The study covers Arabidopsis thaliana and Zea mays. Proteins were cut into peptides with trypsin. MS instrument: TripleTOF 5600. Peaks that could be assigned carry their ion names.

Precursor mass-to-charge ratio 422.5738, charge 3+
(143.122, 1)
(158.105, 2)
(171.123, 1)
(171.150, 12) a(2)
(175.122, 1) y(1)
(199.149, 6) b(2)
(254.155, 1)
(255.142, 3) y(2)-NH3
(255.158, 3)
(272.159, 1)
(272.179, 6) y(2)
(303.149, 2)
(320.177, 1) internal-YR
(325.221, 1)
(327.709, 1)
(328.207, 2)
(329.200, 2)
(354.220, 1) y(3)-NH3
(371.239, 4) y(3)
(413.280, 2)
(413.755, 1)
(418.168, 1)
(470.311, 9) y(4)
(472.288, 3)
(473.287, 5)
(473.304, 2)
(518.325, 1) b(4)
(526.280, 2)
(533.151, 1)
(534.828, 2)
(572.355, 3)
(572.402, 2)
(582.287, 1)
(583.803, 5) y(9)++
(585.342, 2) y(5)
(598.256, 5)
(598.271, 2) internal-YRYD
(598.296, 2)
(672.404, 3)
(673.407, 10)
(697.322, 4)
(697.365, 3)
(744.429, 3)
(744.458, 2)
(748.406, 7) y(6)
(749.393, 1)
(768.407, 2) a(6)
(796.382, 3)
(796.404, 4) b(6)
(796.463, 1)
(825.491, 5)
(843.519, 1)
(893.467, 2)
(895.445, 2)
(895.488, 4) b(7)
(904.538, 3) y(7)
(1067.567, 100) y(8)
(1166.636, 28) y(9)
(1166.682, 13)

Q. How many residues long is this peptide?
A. 10 residues long.

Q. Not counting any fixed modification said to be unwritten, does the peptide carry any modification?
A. No, none to report.

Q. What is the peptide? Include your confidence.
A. VVYRYDVVPR
ID confidence: secure
Also possible: -

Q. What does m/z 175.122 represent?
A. The identity of the m/z 175.122 peak is y(1): the last residue (R), charge 1+.

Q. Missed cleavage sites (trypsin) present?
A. The sequence shows 1: after R4.